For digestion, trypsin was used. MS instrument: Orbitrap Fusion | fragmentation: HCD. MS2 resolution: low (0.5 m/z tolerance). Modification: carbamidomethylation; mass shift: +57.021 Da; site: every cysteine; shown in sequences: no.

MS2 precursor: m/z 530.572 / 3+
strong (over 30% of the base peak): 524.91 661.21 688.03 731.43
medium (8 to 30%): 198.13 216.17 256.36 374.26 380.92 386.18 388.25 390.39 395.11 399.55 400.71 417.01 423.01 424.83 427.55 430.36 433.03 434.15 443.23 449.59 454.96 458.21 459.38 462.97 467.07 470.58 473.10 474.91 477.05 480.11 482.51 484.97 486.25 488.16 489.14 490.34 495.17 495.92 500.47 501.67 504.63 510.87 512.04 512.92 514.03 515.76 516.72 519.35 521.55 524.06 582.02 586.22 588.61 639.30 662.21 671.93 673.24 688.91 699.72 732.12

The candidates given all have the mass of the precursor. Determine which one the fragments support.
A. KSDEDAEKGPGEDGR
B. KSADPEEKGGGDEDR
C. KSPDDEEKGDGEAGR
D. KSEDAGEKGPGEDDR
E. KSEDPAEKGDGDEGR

C, sequence KSPDDEEKGDGEAGR. The number of matched b and y ions is 5 for A, 7 for B, 12 for C, 7 for D and 5 for E.

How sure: 0.99
Ions assigned: 489.14 (y5); 661.21 (y7); 582.02 (y11++); 639.30 (y12++); 688.03 (y13++); 731.43 (y14++); 216.17 (b2); 662.21 (y7 isotope)